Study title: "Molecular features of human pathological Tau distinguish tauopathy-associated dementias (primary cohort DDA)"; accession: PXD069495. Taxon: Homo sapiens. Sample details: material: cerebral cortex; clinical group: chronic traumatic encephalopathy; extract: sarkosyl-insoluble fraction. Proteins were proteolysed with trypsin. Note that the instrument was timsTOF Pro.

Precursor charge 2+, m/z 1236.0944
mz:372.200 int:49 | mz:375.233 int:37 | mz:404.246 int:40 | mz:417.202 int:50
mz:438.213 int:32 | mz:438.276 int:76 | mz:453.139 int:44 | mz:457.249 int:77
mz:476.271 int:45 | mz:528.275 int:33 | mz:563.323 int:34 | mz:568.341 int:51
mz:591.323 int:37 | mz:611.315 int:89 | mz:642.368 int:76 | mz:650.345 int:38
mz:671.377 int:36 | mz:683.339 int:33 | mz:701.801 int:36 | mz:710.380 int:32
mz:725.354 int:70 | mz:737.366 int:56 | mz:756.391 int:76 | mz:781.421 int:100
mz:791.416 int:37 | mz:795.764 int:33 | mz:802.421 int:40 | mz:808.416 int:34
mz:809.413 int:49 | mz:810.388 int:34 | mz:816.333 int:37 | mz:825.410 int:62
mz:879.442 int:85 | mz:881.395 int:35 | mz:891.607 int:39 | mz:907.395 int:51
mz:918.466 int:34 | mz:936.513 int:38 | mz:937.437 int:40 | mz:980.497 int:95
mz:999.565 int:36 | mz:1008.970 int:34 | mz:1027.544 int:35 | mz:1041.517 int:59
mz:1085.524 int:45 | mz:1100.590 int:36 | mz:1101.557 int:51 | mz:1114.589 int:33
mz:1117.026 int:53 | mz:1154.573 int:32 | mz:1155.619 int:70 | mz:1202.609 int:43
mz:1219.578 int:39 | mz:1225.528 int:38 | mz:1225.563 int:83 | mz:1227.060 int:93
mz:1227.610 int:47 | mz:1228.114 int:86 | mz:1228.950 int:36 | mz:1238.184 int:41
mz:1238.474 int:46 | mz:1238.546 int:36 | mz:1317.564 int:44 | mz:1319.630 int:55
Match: SNAPQIVAEMLSYLETADYSIR
Estimated probability: 90%
Molecular formula: C108H171N27O37S | Calculated monoisotopic mass: 2470.2050 Da | Precursor mass error: -12.4 ppm | From protein: AP-2 complex subunit alpha-2 (AP2A2, O94973) | Residues: 399-420 | Organism: Homo sapiens | Order taken from the database: S1-I6, E9-M10, S12-E15, T16-Y19, S20-R22
Fragment annotation:
- y3, 375.233
- b6, 611.315
- b7, 710.380
- b8, 781.421
- y7, 825.410
- y8-NH3, 937.437
- b10, 1041.517
- b11, 1154.573
- precursor-NH3^2, 1227.610
- precursor-NH3^2 iso1, 1228.114